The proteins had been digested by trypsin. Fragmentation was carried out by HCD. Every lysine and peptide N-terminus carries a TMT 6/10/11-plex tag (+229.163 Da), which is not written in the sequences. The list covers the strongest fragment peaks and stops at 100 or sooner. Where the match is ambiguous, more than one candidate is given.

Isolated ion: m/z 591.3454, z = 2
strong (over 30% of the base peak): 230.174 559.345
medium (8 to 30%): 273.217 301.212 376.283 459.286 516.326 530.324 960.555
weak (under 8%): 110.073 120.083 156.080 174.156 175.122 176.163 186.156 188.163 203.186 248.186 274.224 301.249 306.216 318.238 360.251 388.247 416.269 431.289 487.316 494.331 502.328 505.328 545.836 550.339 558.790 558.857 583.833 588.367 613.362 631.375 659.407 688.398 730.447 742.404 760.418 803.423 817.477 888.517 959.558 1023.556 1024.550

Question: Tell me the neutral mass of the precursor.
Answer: From (m/z − 1.00728) × 2 we get 1180.676 Da.

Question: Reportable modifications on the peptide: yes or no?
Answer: Yes, report oxidation on M5.

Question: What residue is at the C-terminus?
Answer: K, that is, lysine.

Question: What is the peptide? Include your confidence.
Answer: ASAAM(ox)EK, very likely

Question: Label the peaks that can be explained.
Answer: 273.217: a1; 301.212: b1; 360.251: a2; 376.283: y1; 431.289: a3; 487.316: y2-18; 505.328: y2; 530.324: b4

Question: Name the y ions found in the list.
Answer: y1 and y2.

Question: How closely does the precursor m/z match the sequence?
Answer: m/z (calc) = 591.3337; error = +19.9 ppm.

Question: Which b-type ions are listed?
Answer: b1 and b4.

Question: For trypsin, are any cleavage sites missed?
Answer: No, none.